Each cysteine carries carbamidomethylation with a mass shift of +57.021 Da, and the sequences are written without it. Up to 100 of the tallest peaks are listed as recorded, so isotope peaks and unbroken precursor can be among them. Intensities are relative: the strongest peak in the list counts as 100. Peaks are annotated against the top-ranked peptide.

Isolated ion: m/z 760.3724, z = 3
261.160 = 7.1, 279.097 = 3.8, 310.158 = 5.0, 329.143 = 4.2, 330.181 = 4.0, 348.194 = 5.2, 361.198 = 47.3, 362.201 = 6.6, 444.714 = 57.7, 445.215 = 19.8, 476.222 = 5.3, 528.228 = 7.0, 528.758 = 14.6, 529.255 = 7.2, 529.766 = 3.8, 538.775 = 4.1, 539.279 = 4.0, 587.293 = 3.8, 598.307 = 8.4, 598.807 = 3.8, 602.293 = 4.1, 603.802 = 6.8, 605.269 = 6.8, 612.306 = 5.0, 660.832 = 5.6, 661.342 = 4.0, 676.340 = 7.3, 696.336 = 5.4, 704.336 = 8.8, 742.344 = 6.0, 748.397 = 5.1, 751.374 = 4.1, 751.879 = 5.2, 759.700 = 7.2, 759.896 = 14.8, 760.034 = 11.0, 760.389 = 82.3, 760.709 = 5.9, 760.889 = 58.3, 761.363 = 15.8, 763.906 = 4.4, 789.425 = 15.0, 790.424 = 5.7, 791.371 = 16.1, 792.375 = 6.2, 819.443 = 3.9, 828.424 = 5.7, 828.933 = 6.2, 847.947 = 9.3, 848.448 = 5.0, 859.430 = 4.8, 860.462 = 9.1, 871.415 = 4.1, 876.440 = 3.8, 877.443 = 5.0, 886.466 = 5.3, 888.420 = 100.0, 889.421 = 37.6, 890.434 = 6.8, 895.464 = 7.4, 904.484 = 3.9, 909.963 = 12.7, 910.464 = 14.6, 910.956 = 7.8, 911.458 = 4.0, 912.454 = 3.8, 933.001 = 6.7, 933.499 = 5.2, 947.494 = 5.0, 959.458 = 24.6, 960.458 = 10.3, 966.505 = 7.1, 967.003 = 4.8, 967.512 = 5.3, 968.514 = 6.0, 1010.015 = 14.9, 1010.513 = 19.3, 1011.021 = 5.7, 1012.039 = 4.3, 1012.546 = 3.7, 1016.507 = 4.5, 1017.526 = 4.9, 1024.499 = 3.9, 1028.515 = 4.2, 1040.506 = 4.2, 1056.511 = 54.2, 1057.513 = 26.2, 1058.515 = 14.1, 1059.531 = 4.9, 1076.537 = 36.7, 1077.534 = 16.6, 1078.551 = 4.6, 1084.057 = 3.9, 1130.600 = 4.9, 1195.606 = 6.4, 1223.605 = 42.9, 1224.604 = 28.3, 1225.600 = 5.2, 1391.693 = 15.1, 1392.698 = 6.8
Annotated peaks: 329.14 b(3)+, 361.20 y(2)+, 362.20 y(2)+ isotope, 444.71 y(7)++, 445.22 y(7)++ isotope, 476.22 y(3)+, 528.23 int(PSVED), 528.76 y(9)++, 529.26 y(9)++ isotope, 538.78 b(10)++, 539.28 b(10)++ isotope, 602.29 y(10)++, 605.27 y(4)+, 612.31 b(11)++, 660.83 b(12)++, 676.34 b(6)+, 704.34 y(5)+, 789.43 b(7)+, 790.42 b(7)+ isotope, 791.37 y(6)+, 792.38 y(6)+ isotope, 860.46 b(8)+, 888.42 y(7)+, 889.42 y(7)+ isotope, 947.49 b(9)+, 959.46 y(8)+, 960.46 y(8)+ isotope, 1040.51 y(18)++, 1056.51 y(9)+, 1057.51 y(9)+ isotope, 1058.52 y(9)+ 2nd isotope, 1076.54 b(10)+, 1077.53 b(10)+ isotope, 1195.61 a(11)+, 1223.61 b(11)+, 1224.60 b(11)+ isotope, 1225.60 b(11)+ 2nd isotope, 1391.69 b(13)+, 1392.70 b(13)+ isotope
Rank 1: AQEPLHIASEFPAPSVEDWR 0.99
Modifications: none; Chemical formula: C103H151N27O32; Calculated mass: 2278.1018 Da; Precursor mass error: -2.8 ppm; Cleavages seen: 15 of 19; Order not fixed by the main ion series: A1-Q2, P4-H6, W19-R20

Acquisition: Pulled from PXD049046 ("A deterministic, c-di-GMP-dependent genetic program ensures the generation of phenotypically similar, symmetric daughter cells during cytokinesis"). Species of origin: Myxococcus xanthus. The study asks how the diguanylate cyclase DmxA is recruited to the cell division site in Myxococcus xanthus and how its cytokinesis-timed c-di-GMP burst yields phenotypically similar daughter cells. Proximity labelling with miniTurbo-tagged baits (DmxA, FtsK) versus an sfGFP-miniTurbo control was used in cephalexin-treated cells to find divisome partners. Sample conditions: material: cells; treatment: biotin 100 µM and cephalexin 35 µg/ml; time: 4 h; medium: 1% CTT liquid medium; extract: streptavidin enrichment of biotinylated proteins, on-bead tryptic digest. Enzymatic digestion was performed using trypsin. Fragmentation: HCD; instrument: Orbitrap Exploris 480.